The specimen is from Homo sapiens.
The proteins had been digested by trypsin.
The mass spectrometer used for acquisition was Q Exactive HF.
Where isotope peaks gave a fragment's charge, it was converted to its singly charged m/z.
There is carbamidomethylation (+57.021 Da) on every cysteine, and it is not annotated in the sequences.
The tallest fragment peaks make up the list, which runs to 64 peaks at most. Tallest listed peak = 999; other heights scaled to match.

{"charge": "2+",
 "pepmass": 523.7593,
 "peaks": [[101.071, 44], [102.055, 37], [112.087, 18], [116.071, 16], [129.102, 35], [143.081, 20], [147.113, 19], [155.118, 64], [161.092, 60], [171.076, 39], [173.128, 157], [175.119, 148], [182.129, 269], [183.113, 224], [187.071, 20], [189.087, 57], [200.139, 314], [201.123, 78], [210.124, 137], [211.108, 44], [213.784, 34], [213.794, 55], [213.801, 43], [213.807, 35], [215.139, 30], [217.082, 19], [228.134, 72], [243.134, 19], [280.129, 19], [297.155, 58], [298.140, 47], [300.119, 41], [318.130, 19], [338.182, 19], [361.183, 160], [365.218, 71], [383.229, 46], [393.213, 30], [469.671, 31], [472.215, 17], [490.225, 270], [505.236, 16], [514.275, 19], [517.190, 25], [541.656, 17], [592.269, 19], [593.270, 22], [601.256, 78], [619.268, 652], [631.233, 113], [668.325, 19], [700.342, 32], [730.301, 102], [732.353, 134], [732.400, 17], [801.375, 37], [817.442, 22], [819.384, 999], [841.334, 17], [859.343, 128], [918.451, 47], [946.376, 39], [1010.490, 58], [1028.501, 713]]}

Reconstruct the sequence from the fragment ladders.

For the precursor at m/z 523.7593 in charge state 2+, the neutral mass is 1045.504 Da.

y fragments, read from the C-terminus, starting with one water and one proton (19.018):
y1 175.119: +156.101 = R
y 361.183: +186.064 = a gap that fits W, or A + D, or E + G (order open)
y 490.225: +129.042 = E
y 619.268: +129.043 = E
y 732.353: +113.085 = L/I
y 819.384: +87.031 = S
y 918.451: +99.067 = V
Taking the last y ion from MH+ leaves 128.06 = Q

That gives QVSLEE[186.064 Da]R; these steps do not settle the rest. L = Leu or Ile.

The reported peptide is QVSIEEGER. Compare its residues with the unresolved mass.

186.064 Da is GE, whose residues add up to 186.064.
Calculated mass 1045.504 Da; observed 1045.504 Da.

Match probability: 0.99
Fragment assignments: y1+ at 175.12, y3+ at 361.18, y4+ at 490.23, y5+ at 619.27, y6+ at 732.35, y7+ at 819.38, y8+ at 918.45, b2+ at 228.13, y4-H2O+ at 472.22, y5-H2O+ at 601.26, y7-H2O+ at 801.38, b2-H2O+ at 210.12, b2-NH3+ at 211.11, b3-H2O+ at 297.16, b3-NH3+ at 298.14, b6-H2O+ at 668.33, a1+ at 101.07, a2+ at 200.14, int. SI-CO at 173.13, int. SI-H2O at 183.11, int. EG at 187.07, int. SI at 201.12, int. IE-CO at 215.14, int. IE at 243.13, imm E at 102.06, imm R-NH3 at 112.09